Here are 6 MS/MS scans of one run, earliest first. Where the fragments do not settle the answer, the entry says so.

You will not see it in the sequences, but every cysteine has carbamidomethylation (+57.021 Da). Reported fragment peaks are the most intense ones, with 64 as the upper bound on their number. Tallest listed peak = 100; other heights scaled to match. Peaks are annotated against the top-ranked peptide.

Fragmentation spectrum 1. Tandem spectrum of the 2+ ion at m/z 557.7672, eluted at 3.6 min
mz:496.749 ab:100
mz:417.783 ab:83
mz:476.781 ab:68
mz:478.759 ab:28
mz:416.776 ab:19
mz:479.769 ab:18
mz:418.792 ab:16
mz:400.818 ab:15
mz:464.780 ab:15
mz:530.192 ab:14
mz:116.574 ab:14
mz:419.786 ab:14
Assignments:
530.192  b(5)
ID: DPEMGGKPQR
Match probability: 25%
Next best: none in contention

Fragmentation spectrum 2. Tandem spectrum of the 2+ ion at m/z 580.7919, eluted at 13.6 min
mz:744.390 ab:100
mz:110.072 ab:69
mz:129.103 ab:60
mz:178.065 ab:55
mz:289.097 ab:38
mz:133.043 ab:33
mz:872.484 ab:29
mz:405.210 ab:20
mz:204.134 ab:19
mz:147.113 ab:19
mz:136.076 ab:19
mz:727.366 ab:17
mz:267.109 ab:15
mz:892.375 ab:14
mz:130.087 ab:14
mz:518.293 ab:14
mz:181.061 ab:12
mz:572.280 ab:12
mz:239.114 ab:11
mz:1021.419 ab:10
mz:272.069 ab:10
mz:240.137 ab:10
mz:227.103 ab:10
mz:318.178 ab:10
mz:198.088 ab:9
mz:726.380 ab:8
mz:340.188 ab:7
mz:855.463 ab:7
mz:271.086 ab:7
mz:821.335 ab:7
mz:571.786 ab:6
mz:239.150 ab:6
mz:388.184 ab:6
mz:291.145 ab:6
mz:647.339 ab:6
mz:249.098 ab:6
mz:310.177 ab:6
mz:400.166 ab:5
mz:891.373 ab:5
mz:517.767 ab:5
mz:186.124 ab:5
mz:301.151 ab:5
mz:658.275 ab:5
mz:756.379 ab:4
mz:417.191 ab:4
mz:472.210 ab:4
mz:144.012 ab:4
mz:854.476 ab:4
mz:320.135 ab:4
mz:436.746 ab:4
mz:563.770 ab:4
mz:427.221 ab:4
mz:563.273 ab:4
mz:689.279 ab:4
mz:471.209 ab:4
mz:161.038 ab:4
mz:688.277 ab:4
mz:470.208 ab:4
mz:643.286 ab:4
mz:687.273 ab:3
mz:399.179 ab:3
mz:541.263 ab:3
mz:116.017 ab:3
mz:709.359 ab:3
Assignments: -
ID: no peptide assigned

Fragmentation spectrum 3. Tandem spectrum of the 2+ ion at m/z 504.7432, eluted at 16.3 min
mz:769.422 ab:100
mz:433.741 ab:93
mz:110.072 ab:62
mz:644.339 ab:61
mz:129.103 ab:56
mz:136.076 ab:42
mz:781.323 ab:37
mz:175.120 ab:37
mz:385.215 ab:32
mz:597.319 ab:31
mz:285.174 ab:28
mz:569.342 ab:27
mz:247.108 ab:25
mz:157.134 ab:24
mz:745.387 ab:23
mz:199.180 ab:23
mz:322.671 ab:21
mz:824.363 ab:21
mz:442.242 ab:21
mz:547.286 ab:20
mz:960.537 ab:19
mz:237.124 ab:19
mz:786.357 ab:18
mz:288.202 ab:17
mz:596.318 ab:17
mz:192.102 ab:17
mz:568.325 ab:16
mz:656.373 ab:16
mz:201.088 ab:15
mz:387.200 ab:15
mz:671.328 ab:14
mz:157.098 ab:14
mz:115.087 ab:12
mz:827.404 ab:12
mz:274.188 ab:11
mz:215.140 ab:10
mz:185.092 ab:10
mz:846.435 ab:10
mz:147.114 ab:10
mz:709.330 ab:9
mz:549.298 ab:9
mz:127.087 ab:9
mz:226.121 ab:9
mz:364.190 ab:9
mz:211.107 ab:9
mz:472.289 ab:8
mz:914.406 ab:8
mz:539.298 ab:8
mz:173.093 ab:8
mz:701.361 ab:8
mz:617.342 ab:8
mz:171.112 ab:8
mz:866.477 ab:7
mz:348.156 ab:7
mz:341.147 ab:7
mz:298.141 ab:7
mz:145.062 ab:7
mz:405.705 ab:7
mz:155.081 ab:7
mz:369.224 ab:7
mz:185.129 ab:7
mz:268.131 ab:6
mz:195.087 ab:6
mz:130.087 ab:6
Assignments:
157.134  a(2)
175.120  y(1)
185.129  b(2)
288.202  y(2)
549.298  y(5)
709.330  y(6)
824.363  y(7)
ID: ALDCSSSIR
Match probability: 75%
Next best: none in contention

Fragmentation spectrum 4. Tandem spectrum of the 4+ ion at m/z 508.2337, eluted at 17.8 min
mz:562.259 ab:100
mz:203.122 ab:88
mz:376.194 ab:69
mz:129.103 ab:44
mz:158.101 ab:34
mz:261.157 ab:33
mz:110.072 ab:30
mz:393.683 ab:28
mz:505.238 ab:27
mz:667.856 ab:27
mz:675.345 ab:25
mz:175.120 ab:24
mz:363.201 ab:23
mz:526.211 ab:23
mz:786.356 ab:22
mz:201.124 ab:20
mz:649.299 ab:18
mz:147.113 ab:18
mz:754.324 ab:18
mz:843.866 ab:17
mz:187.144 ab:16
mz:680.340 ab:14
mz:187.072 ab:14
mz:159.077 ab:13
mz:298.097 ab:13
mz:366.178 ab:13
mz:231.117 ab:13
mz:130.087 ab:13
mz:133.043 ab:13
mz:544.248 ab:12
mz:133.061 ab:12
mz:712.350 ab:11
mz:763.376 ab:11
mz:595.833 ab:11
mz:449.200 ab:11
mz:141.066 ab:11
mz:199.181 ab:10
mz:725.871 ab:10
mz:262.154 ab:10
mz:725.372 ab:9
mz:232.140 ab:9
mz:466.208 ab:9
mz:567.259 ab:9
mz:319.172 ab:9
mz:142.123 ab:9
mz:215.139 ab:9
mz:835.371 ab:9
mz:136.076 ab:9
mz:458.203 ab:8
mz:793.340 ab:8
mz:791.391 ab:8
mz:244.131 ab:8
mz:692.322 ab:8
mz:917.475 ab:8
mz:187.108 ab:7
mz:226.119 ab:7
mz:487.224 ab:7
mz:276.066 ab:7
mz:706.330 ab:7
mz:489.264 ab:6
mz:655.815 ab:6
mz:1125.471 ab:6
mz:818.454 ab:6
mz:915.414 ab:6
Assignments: -
ID: unassigned

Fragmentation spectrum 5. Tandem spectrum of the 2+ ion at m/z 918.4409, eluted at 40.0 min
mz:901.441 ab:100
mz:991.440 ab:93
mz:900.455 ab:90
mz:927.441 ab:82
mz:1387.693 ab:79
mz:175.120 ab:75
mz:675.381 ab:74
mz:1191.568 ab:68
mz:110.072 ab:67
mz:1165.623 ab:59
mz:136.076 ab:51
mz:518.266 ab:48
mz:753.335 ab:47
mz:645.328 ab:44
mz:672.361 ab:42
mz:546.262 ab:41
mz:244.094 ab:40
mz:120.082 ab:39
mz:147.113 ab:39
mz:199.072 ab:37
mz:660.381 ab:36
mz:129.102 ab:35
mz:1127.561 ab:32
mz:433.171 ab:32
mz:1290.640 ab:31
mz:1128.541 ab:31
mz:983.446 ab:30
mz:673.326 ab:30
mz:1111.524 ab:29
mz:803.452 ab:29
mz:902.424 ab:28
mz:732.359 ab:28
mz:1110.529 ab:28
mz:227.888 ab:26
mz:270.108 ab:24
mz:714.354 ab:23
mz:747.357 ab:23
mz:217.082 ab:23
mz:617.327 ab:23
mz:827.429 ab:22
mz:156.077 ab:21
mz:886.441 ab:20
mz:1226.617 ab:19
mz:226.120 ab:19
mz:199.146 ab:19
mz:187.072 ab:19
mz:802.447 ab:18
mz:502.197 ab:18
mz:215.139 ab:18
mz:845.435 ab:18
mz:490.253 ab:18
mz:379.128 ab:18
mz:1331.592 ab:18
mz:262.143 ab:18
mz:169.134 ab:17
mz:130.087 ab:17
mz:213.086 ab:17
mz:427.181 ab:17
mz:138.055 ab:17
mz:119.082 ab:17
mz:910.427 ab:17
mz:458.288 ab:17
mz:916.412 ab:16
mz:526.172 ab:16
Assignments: -
ID: unassigned

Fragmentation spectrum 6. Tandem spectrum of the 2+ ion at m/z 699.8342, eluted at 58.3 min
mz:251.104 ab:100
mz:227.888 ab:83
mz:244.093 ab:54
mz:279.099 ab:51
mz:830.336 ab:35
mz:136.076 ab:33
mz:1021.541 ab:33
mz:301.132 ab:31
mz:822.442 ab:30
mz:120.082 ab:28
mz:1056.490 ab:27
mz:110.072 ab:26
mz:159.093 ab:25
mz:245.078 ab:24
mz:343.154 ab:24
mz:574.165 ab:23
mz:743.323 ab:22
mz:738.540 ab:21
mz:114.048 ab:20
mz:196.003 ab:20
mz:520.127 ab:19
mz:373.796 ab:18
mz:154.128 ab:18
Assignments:
110.072  imm(H)
244.093  b(2)
1056.490  y(10)
ID: QDVVCVGGSHQGR
Match probability: 60%
Next best: none in contention

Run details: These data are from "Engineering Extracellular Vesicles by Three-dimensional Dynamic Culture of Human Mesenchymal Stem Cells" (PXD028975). The origin of the sample is Homo sapiens. Sample details: strain: primary bone marrow mesenchymal stem cells; material: extracellular vesicles from conditioned medium; treatment: 3D dynamic aggregate culture; medium: alpha-MEM with 10% EV-depleted fetal bovine serum; extract: PEG precipitation, S-trap digest, high pH reversed-phase fractionation. Protein cleavage by trypsin. Acquisition instrument: Q Exactive HF.